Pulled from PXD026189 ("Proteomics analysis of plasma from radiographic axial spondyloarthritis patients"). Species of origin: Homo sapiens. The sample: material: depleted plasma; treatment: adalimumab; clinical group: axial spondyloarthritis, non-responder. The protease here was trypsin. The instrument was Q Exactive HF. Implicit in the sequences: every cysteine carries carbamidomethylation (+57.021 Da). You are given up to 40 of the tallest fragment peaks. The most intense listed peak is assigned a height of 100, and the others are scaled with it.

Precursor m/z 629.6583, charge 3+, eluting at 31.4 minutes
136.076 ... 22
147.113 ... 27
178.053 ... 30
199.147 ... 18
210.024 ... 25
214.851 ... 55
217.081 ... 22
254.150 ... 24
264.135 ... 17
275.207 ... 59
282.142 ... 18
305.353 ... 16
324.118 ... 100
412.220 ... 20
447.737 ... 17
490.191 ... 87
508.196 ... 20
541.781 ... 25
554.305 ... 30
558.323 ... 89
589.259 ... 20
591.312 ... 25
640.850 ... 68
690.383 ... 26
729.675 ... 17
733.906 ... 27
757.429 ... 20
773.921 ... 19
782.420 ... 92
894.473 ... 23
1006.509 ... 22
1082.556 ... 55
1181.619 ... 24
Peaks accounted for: 147.113 y1 +K, 275.207 y2 +K, 558.323 y5 +PGE, 757.429 y7 +QA, 894.473 y8 +H, 447.737 y8^2+, 1082.556 y10 +TS, 541.781 y10^2+, 1181.619 y11 +V, 591.312 y11^2+, 640.850 y12^2+ +V, 690.383 y13^2+ +V, 733.906 y14^2+ +S, 782.420 y15^2+ +P, 554.305 y16^3+ +P, 324.118 b3 +(pyro)-QDP, 508.196 b5 +PS, 773.921 y15-NH3^2+, 490.191 b5-H2O, 589.259 b6-H2O, 264.135 internal-PPS-H2O, 282.142 internal-PPS, 412.220 internal-PGEK
Candidate: (pyro)-QDPPSVVVTSHQAPGEKK (99%)
Elemental formula: C82H131N23O28
Calculated mass: 1885.9534 Da
Intensity explained: 78%
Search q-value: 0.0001
Organism: Homo sapiens
Precursor neutral mass: 1885.953 Da